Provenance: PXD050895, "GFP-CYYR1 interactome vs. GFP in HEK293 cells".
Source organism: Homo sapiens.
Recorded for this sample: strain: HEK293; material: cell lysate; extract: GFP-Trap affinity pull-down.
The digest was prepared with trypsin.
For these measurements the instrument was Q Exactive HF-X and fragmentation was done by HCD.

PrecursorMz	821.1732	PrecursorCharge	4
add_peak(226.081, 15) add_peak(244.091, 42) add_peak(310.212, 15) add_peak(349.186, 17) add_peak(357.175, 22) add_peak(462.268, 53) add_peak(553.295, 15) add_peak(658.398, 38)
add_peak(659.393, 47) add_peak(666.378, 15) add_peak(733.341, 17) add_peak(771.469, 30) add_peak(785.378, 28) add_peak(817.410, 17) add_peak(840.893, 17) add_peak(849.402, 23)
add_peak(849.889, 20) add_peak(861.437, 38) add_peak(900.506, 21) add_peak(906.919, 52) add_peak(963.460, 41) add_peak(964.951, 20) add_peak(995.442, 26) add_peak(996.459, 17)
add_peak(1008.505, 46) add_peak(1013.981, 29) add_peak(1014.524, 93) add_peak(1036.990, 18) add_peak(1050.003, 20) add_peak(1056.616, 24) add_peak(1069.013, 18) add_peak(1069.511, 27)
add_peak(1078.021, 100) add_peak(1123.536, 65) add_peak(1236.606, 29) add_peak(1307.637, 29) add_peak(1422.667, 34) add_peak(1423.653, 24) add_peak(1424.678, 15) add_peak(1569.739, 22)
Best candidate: GYKIPVIENLGATLDQFDAIDFSDNEIRK (almost certain, 99%)
Modified residues: none
Monoisotopic mass: 3280.6616 Da
Error: +0.6 ppm
Cleavages seen: 18 of 28
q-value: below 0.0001
Species: Homo sapiens
Marked peaks:
add_peak(226.081, 15)[int. EN-H2O] add_peak(244.091, 42)[int. EN] add_peak(310.212, 15)[int. IPV] add_peak(349.186, 17)[b3] add_peak(357.175, 22)[int. IEN] add_peak(462.268, 53)[b4] add_peak(553.295, 15)[int. PVIEN] add_peak(658.398, 38)[b6]
add_peak(659.393, 47)[y5] add_peak(666.378, 15)[int. PVIENL] add_peak(733.341, 17)[?] add_peak(771.469, 30)[b7] add_peak(785.378, 28)[y13 2+] add_peak(817.410, 17)[?] add_peak(840.893, 17)[y14-NH3 2+] add_peak(849.402, 23)[y14 2+]
add_peak(849.889, 20)[?] add_peak(861.437, 38)[y7] add_peak(900.506, 21)[b8] add_peak(906.919, 52)[y15 2+] add_peak(963.460, 41)[y16 2+] add_peak(964.951, 20)[?] add_peak(995.442, 26)[?] add_peak(996.459, 17)[?]
add_peak(1008.505, 46)[y8] add_peak(1013.981, 29)[y17 2+] add_peak(1014.524, 93)[b19-H2O 2+] add_peak(1036.990, 18)[?] add_peak(1050.003, 20)[?] add_peak(1056.616, 24)[?] add_peak(1069.013, 18)[y19-H2O 2+] add_peak(1069.511, 27)[y19-NH3 2+]
add_peak(1078.021, 100)[y19 2+] add_peak(1123.536, 65)[y9] add_peak(1236.606, 29)[y10] add_peak(1307.637, 29)[y11] add_peak(1422.667, 34)[y12] add_peak(1423.653, 24)[?] add_peak(1424.678, 15)[b26-H2O 2+] add_peak(1569.739, 22)[y13]